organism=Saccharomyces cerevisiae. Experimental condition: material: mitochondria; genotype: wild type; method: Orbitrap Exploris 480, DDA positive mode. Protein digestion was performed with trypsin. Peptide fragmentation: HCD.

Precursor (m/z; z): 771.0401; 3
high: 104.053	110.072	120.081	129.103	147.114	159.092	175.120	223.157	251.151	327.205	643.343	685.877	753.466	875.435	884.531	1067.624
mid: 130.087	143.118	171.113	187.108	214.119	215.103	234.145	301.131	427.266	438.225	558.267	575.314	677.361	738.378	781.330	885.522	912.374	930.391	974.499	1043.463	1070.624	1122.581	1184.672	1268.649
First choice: HLMENSSMIFFVHYNNLSK [high, 99%]
Modifications: none; Chemical formula: C104H155N27O29S2; Precursor error: +2.6 ppm; Share of listed intensity explained: 53%; Bonds covered: 9 of 18; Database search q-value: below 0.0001; Measured neutral mass: 2310.098 Da; Stretches of unproven order: H1-L2, M3-M8, N15-L17
Assigned peaks: imm(M) 104.053 | imm(H) 110.072 | imm(F) 120.081 | y1-H2O 129.103 | y1-NH3 130.087 | y1 147.114 | a2 223.157 | y2 234.145 | b2 251.151 | HY internal 301.131 | y7^2+ 438.225 | y5 575.314 | y6 738.378 | b7-H2O 781.330 | y7 875.435 | b8-H2O 912.374 | b8 930.391 | y8 974.499 | b9 1043.463 | y10 1268.649